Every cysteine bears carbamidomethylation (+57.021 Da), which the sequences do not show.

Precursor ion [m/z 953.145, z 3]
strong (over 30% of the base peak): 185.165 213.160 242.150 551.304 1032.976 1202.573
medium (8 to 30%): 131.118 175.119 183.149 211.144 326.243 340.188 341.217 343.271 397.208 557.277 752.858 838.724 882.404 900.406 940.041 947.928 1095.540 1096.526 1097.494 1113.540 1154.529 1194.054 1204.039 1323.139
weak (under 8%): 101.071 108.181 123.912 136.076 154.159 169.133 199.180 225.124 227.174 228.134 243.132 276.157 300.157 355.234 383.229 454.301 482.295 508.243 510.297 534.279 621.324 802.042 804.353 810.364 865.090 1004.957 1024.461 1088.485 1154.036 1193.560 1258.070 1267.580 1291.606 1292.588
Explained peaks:
175.12,y(1) +R
551.30,y(4) +GYR
276.16,y(4)++
1113.54,y(9)
557.28,y(9)++
752.86,y(12)++ +YIN[Deamidated]
810.36,y(13)++ +D
882.40,y(15)++ +GS
947.93,y(16)++ +M
1032.98,y(18)++ +GI
1097.49,y(19)++ +E
1154.04,y(20)++ +L
1202.57,y(21)++ +P
1323.14,y(23)++ +LQ
213.16,b(2) +VI
326.24,b(3) +L
454.30,b(4) +Q
534.28,y(4)-NH3
1095.54,y(9)-H2O
1096.53,y(9)-NH3
1024.46,y(18)-NH3++
1088.49,y(19)-H2O++
1193.56,y(21)-H2O++
1194.05,y(21)-NH3++
1258.07,y(22)-NH3++
185.17,a(2)
183.15,int(PL-CO)
199.18,int(IL-CO)
211.14,int(PL)
225.12,int(LE-H2O)
227.17,int(IL)
242.15,int(LQ)
243.13,int(LE)
300.16,int(LEG)
340.19,int(PLE)
355.23,int(ILQ)
397.21,int(PLEG)
101.07,imm Q
136.08,imm Y
1154.53,y(20)++ isotope
Possible sequences:
- VILQPLEGIMGSDYIN[Deamidated]ANYVDGYRR	98%
Modifications: deamidation on N16
Elemental formula: C127H197N33O40S
Backbone bonds with an ion: 13 of 24
Measured neutral mass: 2856.413 Da
Order not shown by the fragments: V1-I2, G8-I9, G11-S12, Y14-N16, A17-D21, G22-R24

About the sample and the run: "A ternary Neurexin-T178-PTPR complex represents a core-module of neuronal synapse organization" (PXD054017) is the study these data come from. Organisms in this study: Mus musculus and Rattus norvegicus. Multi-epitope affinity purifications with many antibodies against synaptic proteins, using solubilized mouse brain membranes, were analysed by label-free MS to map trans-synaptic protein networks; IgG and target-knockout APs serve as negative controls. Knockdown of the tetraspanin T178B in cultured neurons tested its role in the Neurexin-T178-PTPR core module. The proteins were cleaved with trypsin.